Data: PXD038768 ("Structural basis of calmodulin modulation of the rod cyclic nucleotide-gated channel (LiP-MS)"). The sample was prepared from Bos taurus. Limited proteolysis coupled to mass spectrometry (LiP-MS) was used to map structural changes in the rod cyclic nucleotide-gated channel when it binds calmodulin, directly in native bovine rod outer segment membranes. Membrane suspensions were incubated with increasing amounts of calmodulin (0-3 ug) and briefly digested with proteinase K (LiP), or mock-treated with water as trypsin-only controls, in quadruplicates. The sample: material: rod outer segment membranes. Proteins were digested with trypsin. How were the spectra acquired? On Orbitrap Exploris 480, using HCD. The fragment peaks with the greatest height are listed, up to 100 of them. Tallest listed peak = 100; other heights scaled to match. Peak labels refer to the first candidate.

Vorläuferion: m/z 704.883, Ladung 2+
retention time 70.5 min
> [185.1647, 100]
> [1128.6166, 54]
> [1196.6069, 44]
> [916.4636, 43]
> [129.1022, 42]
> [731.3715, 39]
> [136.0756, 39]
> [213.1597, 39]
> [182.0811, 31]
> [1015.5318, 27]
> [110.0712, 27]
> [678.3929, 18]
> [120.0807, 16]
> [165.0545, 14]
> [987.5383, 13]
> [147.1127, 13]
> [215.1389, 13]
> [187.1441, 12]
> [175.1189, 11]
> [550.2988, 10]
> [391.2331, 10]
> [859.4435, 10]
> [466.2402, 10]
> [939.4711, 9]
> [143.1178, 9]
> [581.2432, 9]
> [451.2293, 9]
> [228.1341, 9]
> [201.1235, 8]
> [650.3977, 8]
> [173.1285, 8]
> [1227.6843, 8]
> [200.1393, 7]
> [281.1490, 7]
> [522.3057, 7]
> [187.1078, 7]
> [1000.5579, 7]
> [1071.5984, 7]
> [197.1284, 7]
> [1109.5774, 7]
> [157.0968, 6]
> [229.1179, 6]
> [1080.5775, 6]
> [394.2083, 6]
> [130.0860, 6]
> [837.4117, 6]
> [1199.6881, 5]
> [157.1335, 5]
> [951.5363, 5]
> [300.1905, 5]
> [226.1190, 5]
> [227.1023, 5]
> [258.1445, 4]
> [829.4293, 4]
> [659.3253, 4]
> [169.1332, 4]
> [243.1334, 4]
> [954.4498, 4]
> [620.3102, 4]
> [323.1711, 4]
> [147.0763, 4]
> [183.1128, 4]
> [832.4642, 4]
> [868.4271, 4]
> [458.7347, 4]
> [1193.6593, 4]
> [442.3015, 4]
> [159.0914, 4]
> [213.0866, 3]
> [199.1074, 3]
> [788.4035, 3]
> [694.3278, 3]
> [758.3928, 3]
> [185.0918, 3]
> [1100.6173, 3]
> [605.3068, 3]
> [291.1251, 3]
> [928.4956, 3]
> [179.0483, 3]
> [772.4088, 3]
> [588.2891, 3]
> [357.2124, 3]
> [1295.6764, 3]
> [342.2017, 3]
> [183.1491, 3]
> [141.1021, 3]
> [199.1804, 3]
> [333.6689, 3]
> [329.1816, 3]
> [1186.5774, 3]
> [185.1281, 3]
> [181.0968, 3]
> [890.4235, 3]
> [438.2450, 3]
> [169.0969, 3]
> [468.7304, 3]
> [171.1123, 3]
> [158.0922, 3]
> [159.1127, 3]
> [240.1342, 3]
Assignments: 182.0811: y1 +Y | 281.1490: y2 +V | 731.3715: y8 | 868.4271: y9 +H | 939.4711: y10 +A | 1109.5774: y12 +GI | 1196.6069: y13 +S | 1295.6764: y14 +V | 213.1597: b2 +LV | 300.1905: b3 +S | 357.2124: b4 +G | 678.3929: b7 +IAH | 832.4642: b9 +PG | 1000.5579: b11 +PA | 1071.5984: b12 +A | 1128.6166: b13 +G | 1227.6843: b14 +V | 185.1647: a2 | 650.3977: a7 | 1100.6173: a13 | 1199.6881: a14 | 129.1022: int GV-CO | 141.1021: int PA-CO | 143.1178: int GI-CO | 157.0968: int GV | 157.1335: int IA-CO | 159.1127: int VS-CO | 169.0969: int PA | 171.1123: int GI | 185.1281: int IA | 187.1078: int VS | 226.1190: int GPA | 228.1341: int AGV | 240.1342: int PAA | 258.1445: int SGI | 323.1711: int PGPA | 329.1816: int SGIA | 394.2083: int PGPAA | 451.2293: int PGPAAG | 110.0712: H immonium | 136.0756: Y immonium
Peptide call: LVSGIAHPGPAAGVY (0.99)
Modified residues: none
Chemical formula: C65H101N17O18
Theoretical neutral mass: 1407.7510 Da
Matched intensity: 60%
Bonds covered: 12 of 14
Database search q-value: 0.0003
Protein: Lectin, mannose binding 1 (LMAN1, F1ME46)
Position in protein: 474-488
Observed mass: 1407.751 Da
Order taken from the database: P8-G9, P10-A11